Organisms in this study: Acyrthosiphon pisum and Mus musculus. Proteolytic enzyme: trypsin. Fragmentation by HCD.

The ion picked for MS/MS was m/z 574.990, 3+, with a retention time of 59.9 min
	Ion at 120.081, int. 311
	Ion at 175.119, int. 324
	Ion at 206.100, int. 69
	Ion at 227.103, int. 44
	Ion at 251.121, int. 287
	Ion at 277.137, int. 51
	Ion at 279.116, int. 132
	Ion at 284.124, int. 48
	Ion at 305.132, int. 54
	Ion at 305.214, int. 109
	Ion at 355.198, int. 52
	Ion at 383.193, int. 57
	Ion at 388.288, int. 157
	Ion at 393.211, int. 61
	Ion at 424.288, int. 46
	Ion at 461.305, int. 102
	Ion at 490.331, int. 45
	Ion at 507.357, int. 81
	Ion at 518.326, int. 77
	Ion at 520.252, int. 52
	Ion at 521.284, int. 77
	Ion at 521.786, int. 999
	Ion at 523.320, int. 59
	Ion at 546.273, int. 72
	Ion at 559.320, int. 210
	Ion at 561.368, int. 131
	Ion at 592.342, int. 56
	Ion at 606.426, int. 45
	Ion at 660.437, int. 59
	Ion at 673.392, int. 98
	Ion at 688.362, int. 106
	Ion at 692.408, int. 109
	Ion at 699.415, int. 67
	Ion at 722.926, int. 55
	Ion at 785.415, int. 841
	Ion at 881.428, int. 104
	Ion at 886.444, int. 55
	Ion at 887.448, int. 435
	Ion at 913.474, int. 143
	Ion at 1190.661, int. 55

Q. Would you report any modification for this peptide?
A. Yep: a TMTpro tag on K4.

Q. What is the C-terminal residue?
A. Arginine (R)

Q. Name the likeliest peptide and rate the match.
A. MFVK[TMTpro]GAPEGVIDR
How sure: 0.99

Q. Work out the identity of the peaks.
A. 785.42 -> y7+ | 175.12 -> y1+ | 120.08 -> immonium F | 251.12 -> a2+ | 559.32 -> y5+ | 913.47 -> y9+ | 279.12 -> b2+ | 561.37 -> internal-K[TMTpro]GA | 305.21 -> cleaved tag | 688.36 -> y6+ | 673.39 -> y10++ | 393.21 -> y7++ | 660.44 -> internal-VK[TMTpro]GA | 383.19 -> internal-PEGV | 722.93 -> y11++ | 284.12 -> internal-PEG | 490.33 -> internal-K[TMTpro]G | 227.10 -> internal-PE

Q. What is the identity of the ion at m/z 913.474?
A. m/z 913.474 is assigned as y9+, that is, the last 9 residues (GAPEGVIDR), charge 1+.

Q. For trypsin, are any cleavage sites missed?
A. 1 altogether: after K4.

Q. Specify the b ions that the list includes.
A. b2.